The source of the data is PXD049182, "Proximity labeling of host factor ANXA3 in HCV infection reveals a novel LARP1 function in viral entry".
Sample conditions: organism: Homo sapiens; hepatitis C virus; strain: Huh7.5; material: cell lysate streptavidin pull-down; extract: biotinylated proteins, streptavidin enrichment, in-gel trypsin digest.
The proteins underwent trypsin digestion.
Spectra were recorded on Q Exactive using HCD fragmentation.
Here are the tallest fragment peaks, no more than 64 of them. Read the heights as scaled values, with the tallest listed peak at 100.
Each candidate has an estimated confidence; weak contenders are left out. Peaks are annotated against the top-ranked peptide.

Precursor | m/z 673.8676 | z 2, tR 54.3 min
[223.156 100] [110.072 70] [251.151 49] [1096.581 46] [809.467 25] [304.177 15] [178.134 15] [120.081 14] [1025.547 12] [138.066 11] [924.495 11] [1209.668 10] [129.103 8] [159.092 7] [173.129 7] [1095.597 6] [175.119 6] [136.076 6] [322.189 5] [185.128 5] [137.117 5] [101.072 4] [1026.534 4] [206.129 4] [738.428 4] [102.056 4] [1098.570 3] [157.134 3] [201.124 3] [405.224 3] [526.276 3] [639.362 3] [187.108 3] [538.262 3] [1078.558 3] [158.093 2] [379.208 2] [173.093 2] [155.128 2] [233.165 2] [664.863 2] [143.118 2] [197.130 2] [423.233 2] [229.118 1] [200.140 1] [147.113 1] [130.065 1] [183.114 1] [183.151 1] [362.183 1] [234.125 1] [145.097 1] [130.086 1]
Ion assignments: 175.119: y1 | 1096.581: y10 | 1209.668: y11 | 251.151: b2 | 322.189: b3 | 1025.547: b10 | 158.093: y1-NH3 | 304.177: b3-H2O | 223.156: a2 | 664.863: parent-H2O^2 | 157.134: internal-LA-CO | 185.128: internal-LA | 101.072: immonium Q | 110.072: immonium H | 120.081: immonium F
Likeliest peptide: HLAAHQGGRPFR 90%
Chemical formula: C59H91N23O14
Theoretical neutral mass: 1345.7116 Da
Error: +6.7 ppm
Explained intensity: 67%
Bond coverage: 5 of 11
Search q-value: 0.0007
Protein: Zinc finger protein 865 (ZNF865, P0CJ78)
Order not shown by the fragments: A4-P10